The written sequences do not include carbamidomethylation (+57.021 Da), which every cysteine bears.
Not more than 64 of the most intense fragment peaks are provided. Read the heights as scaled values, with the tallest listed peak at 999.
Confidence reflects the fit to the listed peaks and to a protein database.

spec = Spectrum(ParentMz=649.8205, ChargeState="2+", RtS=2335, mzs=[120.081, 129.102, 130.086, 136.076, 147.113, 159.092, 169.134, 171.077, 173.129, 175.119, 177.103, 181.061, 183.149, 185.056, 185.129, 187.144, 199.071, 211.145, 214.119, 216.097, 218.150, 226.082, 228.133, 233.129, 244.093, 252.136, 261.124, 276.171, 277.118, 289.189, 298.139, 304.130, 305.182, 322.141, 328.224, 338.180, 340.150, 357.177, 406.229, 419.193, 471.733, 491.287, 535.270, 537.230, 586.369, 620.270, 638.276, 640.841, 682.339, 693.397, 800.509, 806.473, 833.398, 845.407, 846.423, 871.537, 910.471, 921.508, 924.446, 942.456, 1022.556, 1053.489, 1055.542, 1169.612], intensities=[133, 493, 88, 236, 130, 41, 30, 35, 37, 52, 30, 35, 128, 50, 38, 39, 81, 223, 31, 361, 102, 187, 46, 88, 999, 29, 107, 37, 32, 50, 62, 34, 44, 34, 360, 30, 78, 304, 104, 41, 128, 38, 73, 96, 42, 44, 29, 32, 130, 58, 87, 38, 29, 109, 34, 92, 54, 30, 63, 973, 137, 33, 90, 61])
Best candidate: NEIPYFETSAK
Confidence: secure, 99%
Alternatives: none close
Chemical formula: C59H87N13O20; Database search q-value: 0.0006; Observed mass: 1297.626 Da; Residues whose order the peaks leave open: N1-E2
Peak assignments: 120.081 (immonium F), 129.102 (y1-18), 130.086 (y1-17), 136.076 (immonium Y), 147.113 (y1), 183.149 (internal-IP-28), 211.145 (internal-IP), 216.097 (a2), 218.150 (y2), 226.082 (b2-18), 233.129 (internal-PY-28), 244.093 (b2), 261.124 (internal-PY), 277.118 (internal-FE), 305.182 (y3), 340.150 (b3-17), 357.177 (b3), 406.229 (y4), 471.733 (y8^2+), 535.270 (y5), 682.339 (y6), 845.407 (y7), 924.446 (y8-18), 942.456 (y8), 1055.542 (y9)

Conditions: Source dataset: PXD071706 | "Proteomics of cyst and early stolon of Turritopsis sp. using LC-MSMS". Experimental condition: organism: Turritopsis sp; material: cyst; treatment: mechanical injury. Enzyme: trypsin. Setup: LTQ Orbitrap, HCD.